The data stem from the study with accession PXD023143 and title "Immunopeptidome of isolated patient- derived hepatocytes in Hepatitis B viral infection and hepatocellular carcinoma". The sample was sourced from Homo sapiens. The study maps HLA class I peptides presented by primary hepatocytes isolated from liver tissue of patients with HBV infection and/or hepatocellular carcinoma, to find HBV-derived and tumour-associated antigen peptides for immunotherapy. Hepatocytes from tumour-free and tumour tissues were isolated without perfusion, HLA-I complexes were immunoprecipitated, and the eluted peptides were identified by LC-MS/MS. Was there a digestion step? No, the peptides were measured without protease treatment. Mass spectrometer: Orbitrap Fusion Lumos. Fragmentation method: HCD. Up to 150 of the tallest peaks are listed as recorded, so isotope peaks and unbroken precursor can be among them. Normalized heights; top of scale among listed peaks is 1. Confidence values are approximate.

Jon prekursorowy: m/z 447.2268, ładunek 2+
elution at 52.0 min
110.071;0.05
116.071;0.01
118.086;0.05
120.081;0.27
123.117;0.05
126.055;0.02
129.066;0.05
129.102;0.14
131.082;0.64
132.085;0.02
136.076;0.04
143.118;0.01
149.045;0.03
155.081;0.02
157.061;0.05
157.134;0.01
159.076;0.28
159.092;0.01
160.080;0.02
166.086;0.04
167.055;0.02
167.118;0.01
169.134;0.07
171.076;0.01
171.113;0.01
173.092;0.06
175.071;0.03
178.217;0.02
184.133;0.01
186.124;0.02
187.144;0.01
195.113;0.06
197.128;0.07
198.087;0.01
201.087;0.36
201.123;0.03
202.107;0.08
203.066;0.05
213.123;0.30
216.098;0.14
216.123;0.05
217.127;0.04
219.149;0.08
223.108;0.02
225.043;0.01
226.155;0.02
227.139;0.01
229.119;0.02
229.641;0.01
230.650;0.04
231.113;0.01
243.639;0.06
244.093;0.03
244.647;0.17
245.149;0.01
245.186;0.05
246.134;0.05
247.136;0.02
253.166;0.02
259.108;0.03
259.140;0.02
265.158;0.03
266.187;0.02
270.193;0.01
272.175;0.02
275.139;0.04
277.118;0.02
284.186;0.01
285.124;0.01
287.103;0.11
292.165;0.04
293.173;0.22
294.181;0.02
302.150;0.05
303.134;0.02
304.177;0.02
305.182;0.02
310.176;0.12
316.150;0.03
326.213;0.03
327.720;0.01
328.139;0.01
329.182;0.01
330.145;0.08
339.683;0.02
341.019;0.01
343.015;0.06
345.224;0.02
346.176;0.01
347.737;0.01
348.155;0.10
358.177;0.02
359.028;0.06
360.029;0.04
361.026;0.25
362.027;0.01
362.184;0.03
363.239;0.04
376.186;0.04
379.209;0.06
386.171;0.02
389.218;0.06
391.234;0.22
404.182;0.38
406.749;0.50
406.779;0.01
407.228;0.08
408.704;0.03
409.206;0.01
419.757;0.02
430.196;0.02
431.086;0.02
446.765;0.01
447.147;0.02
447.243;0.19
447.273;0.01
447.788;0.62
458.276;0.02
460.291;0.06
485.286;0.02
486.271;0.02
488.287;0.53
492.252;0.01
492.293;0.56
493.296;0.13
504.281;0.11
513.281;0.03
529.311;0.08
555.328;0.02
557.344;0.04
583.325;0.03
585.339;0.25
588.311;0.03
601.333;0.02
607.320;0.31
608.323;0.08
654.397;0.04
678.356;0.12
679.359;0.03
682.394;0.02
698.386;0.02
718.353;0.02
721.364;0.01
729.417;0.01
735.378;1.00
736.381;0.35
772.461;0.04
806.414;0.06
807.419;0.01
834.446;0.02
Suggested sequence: SAGADIRGF
Posterior probability: 0.99
Modifications: none
Mass error: -1.4 ppm
Backbone bonds with an ion: 8 of 8
Organism: Homo sapiens
Stretches of unproven order: none
Annotated peaks: 120.081 is immonium F | 131.082 is a2 | 132.085 is a2+i | 159.076 is b2 | 160.080 is b2+i | 166.086 is y1 | 198.087 is b3-H2O | 216.098 is b3 | 223.108 is y2 | 244.093 is internal-GAD | 339.683 is y6²⁺ | 362.184 is y3-NH3 | 379.209 is y3 | 492.293 is y4 | 493.296 is y4+i | 607.320 is y5 | 608.323 is y5+i | 678.356 is y6 | 679.359 is y6+i | 718.353 is y7-NH3 | 735.378 is y7 | 736.381 is y7+i | 806.414 is y8 | 807.419 is y8+i